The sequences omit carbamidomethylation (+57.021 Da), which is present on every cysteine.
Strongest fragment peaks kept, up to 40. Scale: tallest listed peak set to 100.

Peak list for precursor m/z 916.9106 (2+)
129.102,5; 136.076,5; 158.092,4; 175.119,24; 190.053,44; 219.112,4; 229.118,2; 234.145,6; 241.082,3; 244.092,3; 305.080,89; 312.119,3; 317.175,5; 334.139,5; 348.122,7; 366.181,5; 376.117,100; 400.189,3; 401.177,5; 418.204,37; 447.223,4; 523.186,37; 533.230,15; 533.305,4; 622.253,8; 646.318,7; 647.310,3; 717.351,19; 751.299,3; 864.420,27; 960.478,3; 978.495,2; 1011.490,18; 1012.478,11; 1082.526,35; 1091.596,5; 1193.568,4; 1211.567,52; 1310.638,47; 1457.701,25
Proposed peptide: [+42.0106]-M[+15.9949]DAFVEAFFAIDQDR
Conf.: confident
Alternatives: nothing close
Elemental formula: C82H117N19O27S
Theoretical neutral mass: 1831.8087 Da
Matched intensity: 93%
Bonds covered: 13 of 14
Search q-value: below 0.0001
Peak identities: 376.117 is b3; 305.080 is b2; 1211.567 is y10; 1310.638 is y11; 190.053 is b1; 523.186 is b4; 418.204 is y3; 1082.526 is y9; 864.420 is y7; 1457.701 is y12; 175.119 is y1; 717.351 is y6; 1011.490 is y8; 533.230 is y4; 622.253 is b5; 646.318 is y5; 348.122 is a3; 366.181 is AFF internal; 401.177 is y3-17; 334.139 is DAF internal; 219.112 is AF internal; 447.223 is AFVE internal; 158.092 is y1-17; 312.119 is b3-64; 647.310 is y11-17^2; 241.082 is b2-64; 400.189 is y3-18; 244.092 is DQ internal; 751.299 is b6; 229.118 is VE internal

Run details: The sample was prepared from Schistosoma mansoni. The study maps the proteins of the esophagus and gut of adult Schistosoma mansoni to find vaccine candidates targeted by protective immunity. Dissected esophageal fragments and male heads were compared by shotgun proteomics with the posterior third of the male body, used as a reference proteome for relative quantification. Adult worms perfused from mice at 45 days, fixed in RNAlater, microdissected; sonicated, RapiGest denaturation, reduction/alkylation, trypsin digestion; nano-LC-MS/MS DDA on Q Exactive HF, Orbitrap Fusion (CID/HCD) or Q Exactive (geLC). Recorded for this sample: material: male posterior third (back end); time: adult, 45 days after mouse infection; sex: male. Proteins were cut into peptides with trypsin.